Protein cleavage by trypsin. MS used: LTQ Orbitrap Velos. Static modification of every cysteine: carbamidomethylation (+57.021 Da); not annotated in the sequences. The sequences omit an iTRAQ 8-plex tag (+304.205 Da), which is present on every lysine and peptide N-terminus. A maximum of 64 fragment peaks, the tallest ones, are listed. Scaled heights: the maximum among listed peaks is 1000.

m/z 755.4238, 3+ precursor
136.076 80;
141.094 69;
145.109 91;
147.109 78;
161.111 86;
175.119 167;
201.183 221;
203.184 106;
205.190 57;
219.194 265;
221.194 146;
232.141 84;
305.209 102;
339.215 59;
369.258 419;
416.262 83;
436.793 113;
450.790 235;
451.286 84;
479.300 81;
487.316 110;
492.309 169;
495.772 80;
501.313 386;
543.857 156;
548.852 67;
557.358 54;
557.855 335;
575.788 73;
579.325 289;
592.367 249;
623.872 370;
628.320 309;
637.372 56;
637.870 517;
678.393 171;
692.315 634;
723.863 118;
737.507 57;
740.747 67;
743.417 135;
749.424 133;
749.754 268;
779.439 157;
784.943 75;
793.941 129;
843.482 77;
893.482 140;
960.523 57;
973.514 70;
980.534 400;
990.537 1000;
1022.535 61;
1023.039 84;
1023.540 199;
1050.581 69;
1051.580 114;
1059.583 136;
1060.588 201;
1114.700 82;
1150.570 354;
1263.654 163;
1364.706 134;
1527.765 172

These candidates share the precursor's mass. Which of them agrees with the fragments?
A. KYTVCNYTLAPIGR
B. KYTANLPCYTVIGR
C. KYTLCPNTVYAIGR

Option C, KYTLCPNTVYAIGR. Series b and y, matched ions: 10 for A, 10 for B and 25 for C.

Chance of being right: 99%
Peak assignments: 990.537 = y9 | 637.870 = b5++ | 369.258 = b1++ | 501.313 = b3++ | 1150.570 = y10 | 557.855 = b4++ | 579.325 = y5 | 749.754 = precursor-NH3+++ | 450.790 = b2++ | 1527.765 = y13 | 678.393 = y6 | 492.309 = b3-H2O++ | 175.119 = y1 | 1263.654 = y11 | 779.439 = y7 | 893.482 = y8 | 743.417 = b7++ | 1364.706 = y12 | 749.424 = precursor-H2O+++ | 793.941 = b8++ | 232.141 = y2 | 416.262 = y4 | 1114.700 = b4 | 495.772 = y9++ | 136.076 = imm(Y) | 843.482 = b9++ | 784.943 = b8-H2O++ | 575.788 = y10++ | 973.514 = y9-NH3 | 548.852 = b4-H2O++ | 960.523 = b11++ | 737.507 = b1